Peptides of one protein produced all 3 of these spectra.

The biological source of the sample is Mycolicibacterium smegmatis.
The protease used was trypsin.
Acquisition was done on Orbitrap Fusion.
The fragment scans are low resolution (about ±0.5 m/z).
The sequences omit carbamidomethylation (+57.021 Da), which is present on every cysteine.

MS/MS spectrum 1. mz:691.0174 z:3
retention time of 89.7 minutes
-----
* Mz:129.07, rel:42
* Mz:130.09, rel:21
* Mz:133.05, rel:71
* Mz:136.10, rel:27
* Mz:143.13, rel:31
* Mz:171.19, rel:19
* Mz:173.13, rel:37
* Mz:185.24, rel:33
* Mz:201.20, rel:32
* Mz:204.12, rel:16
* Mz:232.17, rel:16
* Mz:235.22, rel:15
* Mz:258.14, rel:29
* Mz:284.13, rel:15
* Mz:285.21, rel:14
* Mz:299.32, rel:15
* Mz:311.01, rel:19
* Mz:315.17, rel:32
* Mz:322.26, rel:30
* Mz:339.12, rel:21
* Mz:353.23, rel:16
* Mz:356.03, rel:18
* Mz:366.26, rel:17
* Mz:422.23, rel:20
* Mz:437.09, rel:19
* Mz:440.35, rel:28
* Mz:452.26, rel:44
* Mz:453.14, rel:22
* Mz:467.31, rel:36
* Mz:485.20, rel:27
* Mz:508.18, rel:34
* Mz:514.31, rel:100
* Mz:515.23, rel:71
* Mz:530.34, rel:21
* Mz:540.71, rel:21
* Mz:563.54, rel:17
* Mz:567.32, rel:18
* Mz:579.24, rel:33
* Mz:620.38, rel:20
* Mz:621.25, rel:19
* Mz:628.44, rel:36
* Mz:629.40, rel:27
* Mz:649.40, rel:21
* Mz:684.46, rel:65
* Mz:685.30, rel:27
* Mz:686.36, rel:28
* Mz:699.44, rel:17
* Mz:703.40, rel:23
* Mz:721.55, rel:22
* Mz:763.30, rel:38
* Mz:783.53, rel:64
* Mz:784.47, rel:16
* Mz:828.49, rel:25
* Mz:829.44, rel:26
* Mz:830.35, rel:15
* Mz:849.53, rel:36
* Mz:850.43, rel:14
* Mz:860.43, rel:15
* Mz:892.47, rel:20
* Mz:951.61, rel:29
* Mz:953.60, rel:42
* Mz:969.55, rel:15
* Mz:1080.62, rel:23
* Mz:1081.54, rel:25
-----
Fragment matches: 437.09 y3 +DM(ox)R; 508.18 y4 +A; 579.24 y5 +A; 763.30 y7 +AL; 892.47 y8 +E; 339.12 b3 +LPQ; 452.26 b4 +I; 620.38 b6 +PA; 721.55 b7 +T; 951.61 b9 +TE; 1080.62 b10 +E; 540.71 b10(2+); 703.40 b7-H2O; 467.31 b9-H2O(2+)
Proposed peptide: LPQIPATTEEVEALAADM(ox)R (0.99)

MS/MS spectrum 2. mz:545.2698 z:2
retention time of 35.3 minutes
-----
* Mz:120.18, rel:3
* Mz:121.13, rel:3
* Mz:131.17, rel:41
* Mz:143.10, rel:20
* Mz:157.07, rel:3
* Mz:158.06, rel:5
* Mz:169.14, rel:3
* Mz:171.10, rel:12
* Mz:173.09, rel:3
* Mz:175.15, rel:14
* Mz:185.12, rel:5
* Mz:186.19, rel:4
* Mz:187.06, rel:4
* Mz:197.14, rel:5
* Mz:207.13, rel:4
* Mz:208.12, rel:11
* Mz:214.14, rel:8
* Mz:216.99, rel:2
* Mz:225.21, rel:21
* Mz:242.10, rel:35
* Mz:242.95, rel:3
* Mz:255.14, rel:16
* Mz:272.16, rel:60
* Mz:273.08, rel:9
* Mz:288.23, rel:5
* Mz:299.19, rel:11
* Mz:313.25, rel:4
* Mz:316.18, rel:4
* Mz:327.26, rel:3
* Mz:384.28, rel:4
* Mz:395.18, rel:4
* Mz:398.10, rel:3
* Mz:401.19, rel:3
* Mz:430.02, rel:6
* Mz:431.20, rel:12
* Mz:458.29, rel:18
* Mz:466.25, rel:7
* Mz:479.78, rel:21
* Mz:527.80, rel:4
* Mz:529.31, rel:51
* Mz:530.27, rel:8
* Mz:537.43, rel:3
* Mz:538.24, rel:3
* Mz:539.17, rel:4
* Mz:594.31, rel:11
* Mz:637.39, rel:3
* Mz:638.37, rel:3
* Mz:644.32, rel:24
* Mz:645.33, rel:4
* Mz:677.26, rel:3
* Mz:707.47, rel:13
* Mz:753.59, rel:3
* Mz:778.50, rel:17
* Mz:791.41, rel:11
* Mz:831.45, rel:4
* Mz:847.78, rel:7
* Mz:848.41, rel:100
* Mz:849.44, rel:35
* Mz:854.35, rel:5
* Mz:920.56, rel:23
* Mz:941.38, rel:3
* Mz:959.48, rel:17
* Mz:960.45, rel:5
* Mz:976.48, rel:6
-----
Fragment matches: 175.15 y1 +R; 272.16 y2 +P; 401.19 y3 +E; 458.29 y4 +G; 529.31 y5 +A; 644.32 y6 +D; 791.41 y7 +F; 848.41 y8 +G; 976.48 y9 +Q; 242.10 b2 +LQ; 299.19 b3 +G; 157.07 y1-H2O; 158.06 y1-NH3; 255.14 y2-NH3; 384.28 y3-NH3; 831.45 y8-NH3; 959.48 y9-NH3; 479.78 y9-H2O(2+); 225.21 b2-NH3; 214.14 a2; 120.18 immonium F; 530.27 y5 iso1; 645.33 y6 iso1; 849.44 y8 iso1; 960.45 y9-NH3 iso1
Proposed peptide: LQGFDAGEPR (0.99)

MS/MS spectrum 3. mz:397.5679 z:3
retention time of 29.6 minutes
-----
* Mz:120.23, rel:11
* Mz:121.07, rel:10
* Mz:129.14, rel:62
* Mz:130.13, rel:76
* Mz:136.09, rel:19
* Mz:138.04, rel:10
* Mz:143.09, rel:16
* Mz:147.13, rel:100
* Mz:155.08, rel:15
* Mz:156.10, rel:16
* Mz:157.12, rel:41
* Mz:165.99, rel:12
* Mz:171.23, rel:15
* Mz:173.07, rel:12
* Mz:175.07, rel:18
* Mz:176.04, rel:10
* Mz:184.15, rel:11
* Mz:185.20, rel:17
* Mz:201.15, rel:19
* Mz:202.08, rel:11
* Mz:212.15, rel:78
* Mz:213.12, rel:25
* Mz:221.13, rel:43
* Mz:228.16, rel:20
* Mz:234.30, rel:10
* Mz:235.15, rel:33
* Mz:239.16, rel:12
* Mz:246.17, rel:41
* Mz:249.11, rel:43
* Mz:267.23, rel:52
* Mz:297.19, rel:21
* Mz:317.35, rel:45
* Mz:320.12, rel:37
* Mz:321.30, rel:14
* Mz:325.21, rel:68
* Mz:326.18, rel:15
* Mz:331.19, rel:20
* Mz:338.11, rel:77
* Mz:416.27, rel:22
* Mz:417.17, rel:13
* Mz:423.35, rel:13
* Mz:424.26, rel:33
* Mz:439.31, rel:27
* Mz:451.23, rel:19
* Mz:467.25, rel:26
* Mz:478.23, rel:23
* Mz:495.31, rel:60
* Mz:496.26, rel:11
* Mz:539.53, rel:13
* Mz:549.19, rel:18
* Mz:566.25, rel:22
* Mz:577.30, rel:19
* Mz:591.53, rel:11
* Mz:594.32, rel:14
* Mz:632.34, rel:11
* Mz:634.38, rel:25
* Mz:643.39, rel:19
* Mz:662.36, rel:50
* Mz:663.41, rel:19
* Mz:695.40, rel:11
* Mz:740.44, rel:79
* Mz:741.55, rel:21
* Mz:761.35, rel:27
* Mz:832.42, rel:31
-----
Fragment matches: 147.13 y1 +K; 246.17 y2 +V; 317.35 y3 +A; 416.27 y4 +V; 643.39 y6 +NI; 740.44 y7 +P; 439.31 y8(2+) +H; 539.53 y10(2+) +AE; 185.20 b2 +LA; 451.23 b4 +EH; 662.36 b6 +PN; 129.14 y1-H2O; 228.16 y2-H2O; 157.12 a2; 663.41 b6 iso1; 741.55 y7 iso1
Proposed peptide: LAEHPNIVAVK (0.99)

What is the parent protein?
4-hydroxy-tetrahydrodipicolinate synthase (dapA, I7G0H6).

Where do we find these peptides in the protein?
LAEHPNIVAVK (161-171), LQGFDAGEPR (266-275), LPQIPATTEEVEALAADMR (276-294).

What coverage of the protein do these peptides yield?
40 of 300 amino acid residues (13%).